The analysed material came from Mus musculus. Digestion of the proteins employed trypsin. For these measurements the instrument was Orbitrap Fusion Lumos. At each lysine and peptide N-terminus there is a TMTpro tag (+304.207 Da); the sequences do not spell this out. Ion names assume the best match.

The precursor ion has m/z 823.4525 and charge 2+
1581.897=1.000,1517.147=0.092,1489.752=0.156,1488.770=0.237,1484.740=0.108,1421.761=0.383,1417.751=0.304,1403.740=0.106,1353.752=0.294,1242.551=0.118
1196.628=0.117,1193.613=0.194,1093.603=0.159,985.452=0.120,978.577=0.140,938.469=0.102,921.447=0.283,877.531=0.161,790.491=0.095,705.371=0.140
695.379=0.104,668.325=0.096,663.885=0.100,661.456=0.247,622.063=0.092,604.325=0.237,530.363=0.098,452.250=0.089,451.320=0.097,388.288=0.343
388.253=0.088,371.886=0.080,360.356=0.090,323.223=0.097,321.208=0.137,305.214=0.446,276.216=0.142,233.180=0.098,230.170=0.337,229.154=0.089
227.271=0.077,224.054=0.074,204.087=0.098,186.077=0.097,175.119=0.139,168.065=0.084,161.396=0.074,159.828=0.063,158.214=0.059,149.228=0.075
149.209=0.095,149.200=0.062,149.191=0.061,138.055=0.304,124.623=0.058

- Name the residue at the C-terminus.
  L/I = leucine or isoleucine.

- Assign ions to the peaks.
  * 229.154 = y_2
* 661.456 = y_3
* 790.491 = y_4
* 877.531 = y_5
* 978.577 = y_6
* 1093.603 = y_7
* 452.250 = b_1
* 668.325 = b_3
* 985.452 = b_6
* 1417.751 = b_7
* 604.325 = b_3-CH4SO
* 705.371 = b_4-CH4SO
* 921.447 = b_6-CH4SO
* 1353.752 = b_7-CH4SO
* 305.214 = whole tag

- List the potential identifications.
  M(ox)TDTSEKPL - high, 99%